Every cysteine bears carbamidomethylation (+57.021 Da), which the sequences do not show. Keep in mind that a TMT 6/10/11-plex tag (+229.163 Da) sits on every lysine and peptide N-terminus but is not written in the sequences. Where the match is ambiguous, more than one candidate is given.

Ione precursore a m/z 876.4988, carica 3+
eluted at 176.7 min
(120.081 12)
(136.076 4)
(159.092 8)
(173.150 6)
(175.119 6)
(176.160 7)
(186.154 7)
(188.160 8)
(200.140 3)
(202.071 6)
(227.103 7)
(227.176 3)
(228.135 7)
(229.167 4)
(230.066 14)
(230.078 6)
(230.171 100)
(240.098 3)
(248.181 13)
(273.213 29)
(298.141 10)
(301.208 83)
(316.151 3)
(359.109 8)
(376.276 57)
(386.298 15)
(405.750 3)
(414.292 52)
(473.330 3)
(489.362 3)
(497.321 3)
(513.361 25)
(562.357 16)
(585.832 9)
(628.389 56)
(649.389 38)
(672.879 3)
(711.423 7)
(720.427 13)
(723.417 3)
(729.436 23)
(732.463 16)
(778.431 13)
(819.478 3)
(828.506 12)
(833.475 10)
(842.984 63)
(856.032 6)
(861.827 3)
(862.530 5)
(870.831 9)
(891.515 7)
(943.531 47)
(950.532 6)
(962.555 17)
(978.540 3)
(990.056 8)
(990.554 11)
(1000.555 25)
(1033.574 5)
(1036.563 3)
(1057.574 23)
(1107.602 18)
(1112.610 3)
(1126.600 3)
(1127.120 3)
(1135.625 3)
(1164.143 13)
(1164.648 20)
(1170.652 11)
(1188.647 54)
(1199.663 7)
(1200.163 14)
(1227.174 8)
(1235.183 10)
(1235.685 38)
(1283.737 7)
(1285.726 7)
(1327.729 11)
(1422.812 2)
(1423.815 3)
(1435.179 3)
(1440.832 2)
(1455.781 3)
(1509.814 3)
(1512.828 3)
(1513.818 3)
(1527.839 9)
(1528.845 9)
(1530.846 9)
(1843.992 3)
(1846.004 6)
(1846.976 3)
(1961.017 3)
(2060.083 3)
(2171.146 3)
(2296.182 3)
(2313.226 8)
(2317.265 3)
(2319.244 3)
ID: AIVDTVDNLLRPEALESWK
Confidence: 99%
Competing matches: -
Calculated mass: 2626.4736 Da; Precursor mass error: +0.4 ppm; Explained intensity: 74%; From protein: Adhesion G protein-coupled receptor L2 (ADGRL2, O95490); Residues: 608-626; Protein's organism: Homo sapiens; Observed mass: 2626.475 Da
Fragment annotation: 159.09 imm W; 200.14 int. NL-CO; 227.10 int. PE; 227.18 int. LL; 228.14 int. NL; 230.08 int. DN; 230.17 intact tag; 273.21 a1; 298.14 int. PEA; 301.21 b1; 316.15 int. VDT; 376.28 y1; 386.30 a2; 414.29 b2; 497.32 int. NLLR; 513.36 b3; 562.36 y2; 628.39 b4; 649.39 y3; 672.88 y9 2+; 711.42 b5-H2O; 720.43 b11 2+; 729.44 b5; 778.43 y4; 828.51 b6; 833.48 b13 2+; 842.98 y12 2+; 870.83 precursor-NH3 3+; 891.52 y5; 943.53 b7; 962.56 y6; 990.06 b16 2+; 990.55 b16 2+ 13C; 1000.56 y15 2+; 1033.57 b17 2+; 1057.57 b8; 1107.60 y17 2+; 1164.14 y18 2+; 1164.65 y18 2+ 13C; 1170.65 b9; 1188.65 y8; 1283.74 b10; 1327.73 y9-NH3; 1422.81 b11-NH3; 1423.82 b11-NH3 13C

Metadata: Sample organism: Homo sapiens. Sample conditions: material: lung tissue; clinical group: never-smoker lung adenocarcinoma without EGFR or ALK alteration; extract: tryptic peptides, high-pH reversed-phase fraction, global proteome; fraction: 12. The digesting enzyme was trypsin. Note that the data were acquired on Q Exactive with HCD fragmentation.